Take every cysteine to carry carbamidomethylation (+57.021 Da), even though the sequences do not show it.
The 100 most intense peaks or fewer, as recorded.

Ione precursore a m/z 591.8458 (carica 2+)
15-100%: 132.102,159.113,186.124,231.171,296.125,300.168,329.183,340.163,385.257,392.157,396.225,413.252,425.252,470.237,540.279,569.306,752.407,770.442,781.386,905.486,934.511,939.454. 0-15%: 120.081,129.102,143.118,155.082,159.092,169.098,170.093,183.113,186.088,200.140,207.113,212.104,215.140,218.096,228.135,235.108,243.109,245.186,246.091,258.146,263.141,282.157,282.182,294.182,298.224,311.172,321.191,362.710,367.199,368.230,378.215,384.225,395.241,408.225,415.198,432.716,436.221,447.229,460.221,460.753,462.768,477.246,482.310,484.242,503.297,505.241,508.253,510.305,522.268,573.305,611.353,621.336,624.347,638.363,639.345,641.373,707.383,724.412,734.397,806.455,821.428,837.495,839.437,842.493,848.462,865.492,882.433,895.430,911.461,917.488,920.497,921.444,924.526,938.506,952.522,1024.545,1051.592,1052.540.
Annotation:
m/z 132.102: y1 +L
m/z 231.171: y2 +V
m/z 770.442: y8
m/z 186.124: b2 +GK
m/z 300.168: b3 +N
m/z 413.252: b4 +I
m/z 510.305: b5 +P
m/z 624.347: b7 +GG
m/z 752.407: b8 +Q
m/z 865.492: b9 +I
m/z 952.522: b10 +S
m/z 1051.592: b11 +V
m/z 169.098: b2-NH3
m/z 282.157: b3-H2O
m/z 395.241: b4-H2O
m/z 396.225: b4-NH3
m/z 734.397: b8-H2O
m/z 848.462: b9-NH3
m/z 934.511: b10-H2O
m/z 385.257: a4
m/z 482.310: a5
m/z 724.412: a8
m/z 837.495: a9
m/z 924.526: a10
m/z 212.104: internal PGG
m/z 243.109: internal GGQ
m/z 311.172: internal QIS-H2O
m/z 329.183: internal QIS
m/z 340.163: internal PGGQ
m/z 540.279: internal PGGQIS
Best hit: GKNIPGGQISVL - 99%
Modified residues: none
Monoisotopic mass: 1181.6768 Da
Matched intensity: 36%
Species: Caenorhabditis elegans

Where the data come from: Sample: Caenorhabditis elegans. Recorded for this sample: strain: syp-4::ha(ie29); gfp::cosa-1(meIs8); genotype: HA-tagged SYP-4, GFP-tagged COSA-1; material: meiotic nuclei from germline; time: young adult (48 hours after L1); medium: peptone-enriched nematode growth medium with E. coli OP50; treatment: bait: anti-HA antibody (SYP-4::HA); extract: anti-HA immunoprecipitation, in-gel digestion. Digestion of the proteins employed chymotrypsin.